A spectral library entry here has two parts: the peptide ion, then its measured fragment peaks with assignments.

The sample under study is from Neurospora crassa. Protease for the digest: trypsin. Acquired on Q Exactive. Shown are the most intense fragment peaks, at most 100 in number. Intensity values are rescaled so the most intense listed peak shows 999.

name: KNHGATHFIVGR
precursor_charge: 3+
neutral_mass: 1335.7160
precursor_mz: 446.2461
masses: [101.07, 110.07, 112.09, 115.09, 116.07, 120.08, 129.10, 136.08, 143.62, 147.11, 156.61, 158.09, 167.09, 175.12, 179.09, 195.09, 209.09, 213.16, 215.11, 226.12, 232.14, 233.16, 235.08, 248.11, 252.11, 261.16, 265.13, 274.00, 276.79, 285.13, 300.65, 301.15, 314.18, 331.21, 333.66, 342.17, 349.16, 350.68, 351.18, 359.69, 364.71, 365.17, 365.53, 367.17, 373.69, 380.21, 441.30, 444.29, 470.27, 476.23, 479.27, 490.30, 504.23, 547.79, 578.78, 587.29, 591.36, 658.33, 697.33, 728.42, 829.46, 900.49, 901.51, 957.52, 1054.09]
heights: [57, 999, 23, 33, 29, 363, 425, 180, 21, 37, 24, 113, 37, 277, 25, 310, 92, 25, 94, 44, 47, 153, 133, 47, 100, 93, 99, 25, 24, 25, 36, 27, 103, 347, 26, 32, 41, 39, 101, 91, 49, 34, 27, 39, 102, 27, 27, 537, 38, 32, 37, 27, 44, 47, 31, 33, 583, 39, 26, 47, 25, 50, 31, 180, 25]
annotation: [null, "immonium H", "immonium R-NH3", null, null, "immonium F", null, null, null, null, null, "y1-NH3", "internal HG-CO", "y1", null, "internal HG", null, "internal IV", "y2-NH3", "b2-NH3", "y2", "internal FI-CO", null, null, "internal NH", "internal FI", null, null, null, "internal HF", null, null, "y3-NH3", "y3", null, null, null, null, null, null, "y6 2+", "b7-NH3 2+", "y10 3+", "internal HGAT", "b7 2+", "b3", null, "y4", null, null, "y9 2+", null, null, "y10 2+", null, null, "y5", null, null, "y6", null, null, null, "y9", null]
How sure: very strong

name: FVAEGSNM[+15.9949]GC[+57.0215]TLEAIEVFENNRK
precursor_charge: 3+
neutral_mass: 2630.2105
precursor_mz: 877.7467
masses: [101.07, 102.06, 110.07, 115.09, 116.07, 120.08, 129.10, 130.09, 133.04, 136.08, 141.10, 143.12, 147.11, 152.06, 155.08, 157.10, 157.13, 159.09, 169.10, 171.11, 173.09, 173.13, 175.12, 181.10, 183.15, 184.07, 185.13, 186.12, 187.15, 197.13, 198.12, 199.11, 199.18, 201.09, 201.12, 204.13, 208.13, 209.14, 211.15, 215.14, 219.15, 226.15, 227.10, 234.15, 237.14, 240.13, 243.11, 243.14, 244.17, 246.13, 247.15, 258.11, 270.18, 272.17, 280.17, 294.18, 296.12, 301.16, 302.70, 313.19, 314.14, 315.17, 318.18, 320.17, 324.17, 333.18, 338.18, 356.20, 357.25, 403.23, 437.25, 439.18, 504.25, 518.26, 531.30, 559.35, 601.31, 655.32, 658.37, 660.35, 662.36, 752.31, 771.46, 807.41, 811.45, 886.48, 890.45, 906.48, 907.47, 955.43, 1014.55, 1018.51, 1021.56, 1035.52, 1068.51, 1069.52, 1148.62, 1219.64, 1318.69, 1348.69]
heights: [129, 130, 371, 48, 51, 999, 494, 108, 65, 178, 92, 47, 194, 67, 59, 83, 132, 68, 102, 95, 88, 44, 287, 71, 279, 80, 91, 44, 47, 49, 95, 115, 73, 106, 76, 110, 70, 73, 180, 76, 638, 49, 144, 48, 88, 56, 86, 75, 147, 45, 384, 50, 58, 72, 67, 46, 76, 61, 45, 64, 75, 53, 96, 129, 52, 56, 358, 45, 116, 44, 92, 86, 46, 54, 79, 53, 249, 52, 150, 103, 55, 69, 75, 211, 135, 67, 57, 125, 53, 71, 74, 46, 47, 192, 48, 71, 85, 119, 104, 74]
annotation: [null, "immonium E", null, null, null, "immonium F", "y1-H2O", "y1-NH3", "immonium C(cam)", null, null, null, "y1", null, null, null, null, null, null, null, null, null, null, null, null, null, null, null, null, null, null, null, null, null, null, null, null, null, null, null, "a2", null, null, null, null, null, null, null, null, null, "b2", "internal AEG", null, null, null, null, null, null, null, null, null, null, "b3", null, null, null, null, null, null, null, null, null, "b5", "y8 2+", "y4", null, null, null, null, "y5", null, null, null, "y6", null, null, "y15 2+", "y7", null, "y16-NH3 2+", null, "y8-NH3", null, "y8", null, null, "y9", "y10", null, "y11"]
How sure: very strong

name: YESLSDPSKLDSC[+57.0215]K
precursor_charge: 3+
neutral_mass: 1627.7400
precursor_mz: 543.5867
masses: [102.06, 110.07, 116.07, 119.05, 120.08, 129.10, 130.09, 133.04, 136.08, 143.08, 144.08, 147.04, 147.11, 156.08, 157.06, 157.10, 157.13, 158.09, 159.08, 161.09, 169.10, 171.08, 171.11, 173.13, 175.12, 181.06, 183.11, 185.09, 185.13, 186.09, 189.09, 191.12, 199.07, 199.11, 201.12, 202.09, 204.13, 216.13, 217.08, 226.12, 228.10, 244.17, 246.18, 249.10, 249.16, 254.15, 261.16, 265.12, 267.11, 270.15, 273.14, 293.11, 298.14, 298.21, 301.13, 307.14, 312.16, 313.19, 351.20, 362.14, 362.18, 380.15, 380.20, 385.17, 394.17, 414.21, 430.17, 458.73, 467.74, 509.20, 511.23, 526.32, 530.29, 531.29, 541.30, 545.25, 558.34, 568.77, 582.27, 622.29, 625.31, 628.33, 668.83, 687.38, 710.33, 713.31, 732.37, 750.38, 786.41, 788.42, 806.37, 808.39, 819.40, 837.41, 866.44, 899.37, 916.46, 934.46, 1049.49, 1136.52]
heights: [43, 188, 50, 45, 129, 245, 58, 32, 999, 44, 12, 26, 101, 14, 22, 27, 30, 24, 13, 33, 23, 23, 35, 384, 92, 11, 24, 39, 38, 12, 43, 32, 28, 25, 150, 80, 22, 24, 11, 20, 21, 13, 34, 32, 67, 13, 20, 335, 47, 27, 25, 103, 13, 33, 59, 28, 13, 56, 27, 15, 39, 22, 27, 24, 103, 56, 51, 23, 192, 54, 11, 24, 128, 11, 51, 30, 22, 41, 12, 105, 11, 29, 12, 49, 12, 26, 12, 45, 24, 34, 23, 25, 12, 58, 23, 45, 31, 210, 26, 49]
annotation: ["immonium E", null, null, null, null, "y1-H2O", "y1-NH3", "immonium C(cam)", "immonium Y", null, null, null, "y1", null, null, "internal PS-CO", null, null, null, null, null, null, null, "internal SL-CO", null, null, "internal SL-H2O", "internal PS", null, null, "internal ES-CO", null, "internal ES-H2O", null, "internal SL", null, null, "internal SK", "internal ES", null, null, null, null, null, null, null, null, "a2", null, null, null, "b2", null, null, null, "y2", null, "internal PSK", null, "b3-H2O", null, "b3", null, null, "y3", null, null, "y8-H2O 2+", "y8 2+", "y4", null, null, null, null, "internal PSKLD", null, null, "y10 2+", null, "y5", "y11 2+", "internal PSKLDS", "y12 2+", null, null, null, "y6-H2O", "y6", null, null, null, null, "y7-H2O", "y7", null, null, "y8-H2O", "y8", "y9", "y10"]
How sure: very strong

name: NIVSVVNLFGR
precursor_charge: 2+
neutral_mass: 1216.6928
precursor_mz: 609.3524
masses: [101.07, 102.06, 104.05, 104.11, 110.07, 116.07, 120.08, 129.10, 130.07, 130.09, 133.04, 136.08, 141.07, 141.10, 143.08, 143.12, 144.08, 147.11, 155.12, 157.13, 158.09, 159.08, 159.09, 159.11, 161.09, 169.13, 171.09, 173.13, 175.12, 183.11, 183.15, 184.07, 185.13, 185.16, 187.07, 187.11, 187.14, 197.13, 199.18, 200.14, 201.12, 211.14, 212.10, 213.16, 214.12, 215.14, 217.13, 219.11, 219.15, 228.13, 233.16, 242.15, 243.13, 244.16, 245.13, 254.15, 261.16, 268.17, 271.18, 272.17, 276.06, 277.12, 279.13, 282.18, 288.20, 295.17, 313.19, 327.20, 341.14, 362.18, 396.22, 408.19, 453.27, 464.30, 492.29, 501.79, 502.29, 512.82, 532.32, 589.31, 591.30, 605.37, 606.33, 632.34, 646.40, 695.39, 697.35, 705.41, 706.40, 752.44, 804.47, 808.46, 868.48, 891.50, 905.52, 906.51, 927.58, 990.57, 1002.56, 1028.49]
heights: [79, 84, 51, 208, 185, 114, 668, 249, 60, 77, 93, 479, 65, 96, 92, 54, 63, 120, 132, 99, 87, 58, 128, 50, 67, 71, 55, 74, 328, 143, 122, 343, 72, 92, 94, 89, 172, 70, 50, 999, 95, 120, 47, 49, 52, 97, 44, 27, 59, 344, 26, 28, 24, 24, 42, 38, 28, 74, 27, 51, 64, 23, 72, 53, 50, 49, 44, 118, 44, 42, 57, 24, 46, 41, 115, 45, 47, 44, 117, 26, 27, 53, 87, 63, 25, 149, 23, 136, 59, 77, 102, 62, 80, 437, 196, 76, 26, 378, 47, 62]
annotation: [null, null, null, null, null, null, "immonium F", null, null, null, null, null, null, null, null, null, null, null, null, null, "y1-NH3", null, null, null, null, null, null, null, "y1", null, null, null, null, null, null, null, null, null, null, "a2", null, null, null, null, null, null, null, null, null, "b2", null, null, null, null, null, null, null, null, null, null, null, null, null, null, null, null, "internal VVN", "b3", null, "y3-NH3", "b4-H2O", null, null, null, "y4", null, null, null, null, "y5-NH3", null, null, "y5", null, null, null, null, "y6", null, null, "y7", null, null, "y8", null, null, null, "y9", null, null]
How sure: very strong